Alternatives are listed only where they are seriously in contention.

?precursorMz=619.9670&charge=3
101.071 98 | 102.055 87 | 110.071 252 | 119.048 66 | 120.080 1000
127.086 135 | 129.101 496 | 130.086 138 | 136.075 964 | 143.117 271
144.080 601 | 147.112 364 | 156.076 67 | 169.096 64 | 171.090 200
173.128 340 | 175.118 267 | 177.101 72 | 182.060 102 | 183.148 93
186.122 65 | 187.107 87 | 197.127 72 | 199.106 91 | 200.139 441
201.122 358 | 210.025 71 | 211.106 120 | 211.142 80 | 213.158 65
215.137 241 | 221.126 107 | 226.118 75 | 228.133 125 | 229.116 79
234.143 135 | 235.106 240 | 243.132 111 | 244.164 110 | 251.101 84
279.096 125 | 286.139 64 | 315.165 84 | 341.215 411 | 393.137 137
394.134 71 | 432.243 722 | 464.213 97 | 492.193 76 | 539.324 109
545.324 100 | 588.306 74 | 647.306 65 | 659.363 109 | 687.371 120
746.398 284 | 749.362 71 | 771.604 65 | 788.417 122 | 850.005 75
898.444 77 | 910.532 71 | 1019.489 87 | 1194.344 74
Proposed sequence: YDNVFSLGDTSNLPTSK 99%
Molecular formula: C81H124N20O30; Error: -0.0 ppm; Explained intensity: 42%; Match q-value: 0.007; Protein: Sulfide:quinone oxidoreductase, mitochondrial (sqor, Q54DK1); Organism: Dictyostelium discoideum; Measured neutral mass: 1856.879 Da; Residues whose order the peaks leave open: Y1-D2, V4-L7, G8-T10, P14-T15
Explained peaks: {"immonium F": 120.080, "y1-H2O": 129.101, "y1-NH3": 130.086, "immonium Y": 136.075, "y1": 147.112, "y2": 234.143, "a2": 251.101, "b2": 279.096, "internal LGD": 286.139, "internal SNL": 315.165, "b3": 393.137, "y4": 432.243, "y5": 545.324, "y6": 659.363, "y7": 746.398, "y10": 1019.489}

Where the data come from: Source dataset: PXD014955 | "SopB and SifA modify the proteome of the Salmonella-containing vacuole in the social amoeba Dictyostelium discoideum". Species in the dataset: Dictyostelium discoideum and Salmonella enterica subsp. enterica serovar Typhimurium str. 14028S. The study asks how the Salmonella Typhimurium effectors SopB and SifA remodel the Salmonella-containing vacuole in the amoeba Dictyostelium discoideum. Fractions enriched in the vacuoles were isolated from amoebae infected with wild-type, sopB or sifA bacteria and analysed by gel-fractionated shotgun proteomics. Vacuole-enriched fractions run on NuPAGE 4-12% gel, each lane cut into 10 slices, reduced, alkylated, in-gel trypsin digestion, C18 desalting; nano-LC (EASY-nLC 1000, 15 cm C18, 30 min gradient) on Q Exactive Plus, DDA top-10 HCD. Sample details: fraction: gel slice 5. Protease for the digest: trypsin. How were the ions fragmented? By HCD.